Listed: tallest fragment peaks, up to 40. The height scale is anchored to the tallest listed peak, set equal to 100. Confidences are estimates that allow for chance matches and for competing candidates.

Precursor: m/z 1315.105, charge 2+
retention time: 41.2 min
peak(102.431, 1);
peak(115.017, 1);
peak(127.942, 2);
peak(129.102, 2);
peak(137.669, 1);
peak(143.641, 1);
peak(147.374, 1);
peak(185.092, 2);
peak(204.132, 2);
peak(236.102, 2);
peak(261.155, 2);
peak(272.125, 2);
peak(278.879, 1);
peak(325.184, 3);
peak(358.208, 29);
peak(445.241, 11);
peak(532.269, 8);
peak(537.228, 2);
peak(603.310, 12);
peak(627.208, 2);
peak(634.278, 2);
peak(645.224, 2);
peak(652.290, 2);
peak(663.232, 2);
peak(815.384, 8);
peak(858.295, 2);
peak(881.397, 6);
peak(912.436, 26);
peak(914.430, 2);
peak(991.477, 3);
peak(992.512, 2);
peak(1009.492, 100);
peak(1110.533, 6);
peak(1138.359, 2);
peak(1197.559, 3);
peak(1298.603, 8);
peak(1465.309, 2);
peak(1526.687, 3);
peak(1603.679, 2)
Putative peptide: GSSPSSC[Carbamidomethyl]GSSPLNITSTPPPDASSPGGK (fairly high)
Calculated monoisotopic mass: 2628.1973 Da; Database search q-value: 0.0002; Protein match: Basic helix-loop-helix ARNT-like protein 1 (BMAL1, O00327); Taxon: Homo sapiens; Precursor neutral mass: 2628.195 Da
Annotation: y2 204.132, y3 261.155, y4 358.208, y5 445.241, y6 532.269, y7 603.310, y9 815.384, y10 912.436, y11 1009.492, y12 1110.533, y13 1197.559, y14 1298.603, b7 663.232, y1-18 129.102, y11-18 991.477, b7-18 645.224, b17-17 1603.679, int SP 185.092, int SSP 272.125, int PLN 325.184

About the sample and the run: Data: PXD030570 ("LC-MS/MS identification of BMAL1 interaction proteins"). Biological source: Homo sapiens. The digestion used trypsin. Precursors were fragmented using HCD; instrument: Q Exactive.